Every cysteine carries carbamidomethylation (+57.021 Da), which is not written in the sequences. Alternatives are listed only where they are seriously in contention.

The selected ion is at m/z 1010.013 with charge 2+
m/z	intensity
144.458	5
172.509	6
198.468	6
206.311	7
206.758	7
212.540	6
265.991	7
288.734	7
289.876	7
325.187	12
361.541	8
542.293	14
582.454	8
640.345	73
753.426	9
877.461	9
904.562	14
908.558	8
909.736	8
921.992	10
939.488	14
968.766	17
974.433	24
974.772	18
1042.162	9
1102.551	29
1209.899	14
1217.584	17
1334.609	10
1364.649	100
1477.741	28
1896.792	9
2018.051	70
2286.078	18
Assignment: LTQAQIFDYGEIPNFPR(+10) (strong)
Theoretical neutral mass: 2018.0137 Da | Bond coverage: 7 of 16 | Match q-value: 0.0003 | Protein: Purine nucleoside phosphorylase (PNP, P00491) | Location: 42-58 | Precursor neutral mass: 2018.011 Da | Residues the ladder does not order: L1-Q5, G10-E11, P13-R17
Matched peaks: 1364.649 y11 | 640.345 y5 | 1102.551 y9 | 1477.741 y12 | 1217.584 y10 | 542.293 b5 | 939.488 y8 | 325.187 b3-H2O | 753.426 y6

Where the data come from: The material is from Homo sapiens. Conditions of this sample: strain: Jurkat T cells with heavy-labelled Raji B cells; material: PD-1-OST affinity-purified complexes from cell lysate; extract: Strep-Tactin affinity purification. The enzyme used for digestion was trypsin. Measurements were performed with Orbitrap Fusion Lumos as the instrument. Charge deconvolution was applied to those fragments whose charge was readable.